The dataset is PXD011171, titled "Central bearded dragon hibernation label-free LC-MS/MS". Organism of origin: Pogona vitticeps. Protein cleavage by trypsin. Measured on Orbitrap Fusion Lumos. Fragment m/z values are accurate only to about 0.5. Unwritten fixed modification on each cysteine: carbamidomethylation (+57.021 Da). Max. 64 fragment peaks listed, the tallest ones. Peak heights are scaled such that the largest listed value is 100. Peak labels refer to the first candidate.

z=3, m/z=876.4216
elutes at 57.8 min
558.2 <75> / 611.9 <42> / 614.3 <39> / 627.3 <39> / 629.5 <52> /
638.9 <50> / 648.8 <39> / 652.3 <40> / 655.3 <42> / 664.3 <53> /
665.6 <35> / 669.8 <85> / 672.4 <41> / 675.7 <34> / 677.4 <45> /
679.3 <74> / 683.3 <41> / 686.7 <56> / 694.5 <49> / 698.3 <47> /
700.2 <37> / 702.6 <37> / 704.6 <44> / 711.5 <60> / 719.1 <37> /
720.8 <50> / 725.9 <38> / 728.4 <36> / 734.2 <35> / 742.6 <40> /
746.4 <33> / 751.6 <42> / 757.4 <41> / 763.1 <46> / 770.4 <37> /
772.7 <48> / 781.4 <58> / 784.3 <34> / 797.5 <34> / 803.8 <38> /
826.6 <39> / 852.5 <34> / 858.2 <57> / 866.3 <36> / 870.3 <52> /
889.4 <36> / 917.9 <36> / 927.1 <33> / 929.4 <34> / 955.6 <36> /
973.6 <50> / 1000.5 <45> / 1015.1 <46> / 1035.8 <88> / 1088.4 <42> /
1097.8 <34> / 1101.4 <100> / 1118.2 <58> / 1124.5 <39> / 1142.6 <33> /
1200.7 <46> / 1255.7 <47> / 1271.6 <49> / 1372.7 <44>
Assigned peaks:
629.5 → y5
655.3 → b6
728.4 → y6
973.6 → y8
1035.8 → y18++
1101.4 → y9
1142.6 → b10
1200.7 → y10
1255.7 → b11
1271.6 → y11
1372.7 → y12
What it could be:
#1 HSAVYPTQEELTAVQNMVSHTER [90%]
Monoisotopic mass: 2626.2446 Da
Share of listed intensity explained: 20%
Cleavages seen: 10 of 22
Protein match: Interleukin enhancer-binding factor 3 isoform X1 (ILF3, A0A6J0TJN8)
Residues: 18-40
Species: Pogona vitticeps